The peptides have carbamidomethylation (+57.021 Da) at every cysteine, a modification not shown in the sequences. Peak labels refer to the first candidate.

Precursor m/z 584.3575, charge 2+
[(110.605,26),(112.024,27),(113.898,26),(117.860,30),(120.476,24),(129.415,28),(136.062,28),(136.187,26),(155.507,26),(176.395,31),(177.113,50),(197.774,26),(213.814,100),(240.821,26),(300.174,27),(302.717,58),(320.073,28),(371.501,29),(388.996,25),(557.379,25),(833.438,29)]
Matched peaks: no assignments
Interpretation: unassigned
Precursor neutral mass: 1166.700 Da

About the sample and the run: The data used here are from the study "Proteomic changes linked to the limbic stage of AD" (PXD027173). The biological source of the sample is Homo sapiens. Sample conditions: material: brain tissue, perirhinal cortex; clinical group: Alzheimer's disease (Braak stage III-IV); extract: Fe(III)-IMAC phosphopeptide enrichment. Digestion enzyme: trypsin. These are HCD spectra acquired on Q Exactive HF.